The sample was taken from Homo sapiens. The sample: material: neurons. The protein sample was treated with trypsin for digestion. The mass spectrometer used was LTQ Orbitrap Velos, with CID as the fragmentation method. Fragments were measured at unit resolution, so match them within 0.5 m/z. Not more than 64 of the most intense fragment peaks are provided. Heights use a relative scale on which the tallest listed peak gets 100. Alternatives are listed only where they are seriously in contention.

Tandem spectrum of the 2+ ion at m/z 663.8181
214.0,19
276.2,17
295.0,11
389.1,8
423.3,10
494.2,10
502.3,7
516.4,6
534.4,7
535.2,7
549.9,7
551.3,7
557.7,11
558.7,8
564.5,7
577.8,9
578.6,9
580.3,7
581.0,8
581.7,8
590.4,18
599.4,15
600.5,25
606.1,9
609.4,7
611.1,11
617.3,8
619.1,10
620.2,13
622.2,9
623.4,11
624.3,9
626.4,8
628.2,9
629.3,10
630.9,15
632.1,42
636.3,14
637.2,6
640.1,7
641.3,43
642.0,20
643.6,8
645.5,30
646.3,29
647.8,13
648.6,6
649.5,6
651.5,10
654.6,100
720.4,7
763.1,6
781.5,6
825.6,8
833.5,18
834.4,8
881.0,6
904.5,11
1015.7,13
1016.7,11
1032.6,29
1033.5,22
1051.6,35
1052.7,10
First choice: FM(+15.99)QASEDLLKE
Probability: 99%
Also possible: n/a
Chemical formula: C57H91N13O21S; Theoretical neutral mass: 1325.6173 Da; Error: +3.3 ppm; Intensity explained: 33%; Bonds covered: 6 of 10; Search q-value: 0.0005; Precursor neutral mass: 1325.622 Da; Peptide ends: one end was not made by the enzyme; Residues the ladder does not order: F1-M2, S5-E6, K10-E11
Explained peaks: y(2) (276.2); b(3) (423.3); b(4) (494.2); y(4) (502.3); y(10)^2+ or b(10)^2+ (590.4); y(5)-H2O (599.4); y(5) (617.3); precursor-H2O^2+ (654.6); y(7) (833.5); y(7) isotope (834.4); y(8) (904.5); y(9) (1032.6); b(9) (1051.6); b(9) isotope (1052.7)